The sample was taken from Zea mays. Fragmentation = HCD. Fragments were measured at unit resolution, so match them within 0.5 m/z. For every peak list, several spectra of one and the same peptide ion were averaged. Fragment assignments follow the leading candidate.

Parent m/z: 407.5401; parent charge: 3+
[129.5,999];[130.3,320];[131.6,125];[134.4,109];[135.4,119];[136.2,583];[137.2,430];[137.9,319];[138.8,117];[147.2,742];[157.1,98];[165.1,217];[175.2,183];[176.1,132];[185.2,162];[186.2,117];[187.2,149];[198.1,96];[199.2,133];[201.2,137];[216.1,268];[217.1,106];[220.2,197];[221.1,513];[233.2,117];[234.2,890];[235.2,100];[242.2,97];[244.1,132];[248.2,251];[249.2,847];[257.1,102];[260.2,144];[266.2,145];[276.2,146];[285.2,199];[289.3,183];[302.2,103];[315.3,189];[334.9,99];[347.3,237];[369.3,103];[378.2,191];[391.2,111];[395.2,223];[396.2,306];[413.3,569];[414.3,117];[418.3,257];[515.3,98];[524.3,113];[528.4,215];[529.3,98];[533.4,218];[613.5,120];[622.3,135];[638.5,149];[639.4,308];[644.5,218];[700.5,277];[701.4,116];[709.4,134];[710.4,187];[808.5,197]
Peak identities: 147.2 (y1); 234.2 (y2); 347.3 (y3); 418.3 (y4); 533.4 (y5); 808.5 (y7); 276.2 (b2); 413.3 (b3); 395.2 (b3-H2O); 248.2 (a2); 414.3 (b3 iso1)
Top hit: FQHFQDALSK (firm, 99%)
Modified residues: none
Elemental formula: C56H81N15O16
Matched intensity: 26%
Cleavages seen: 7 of 9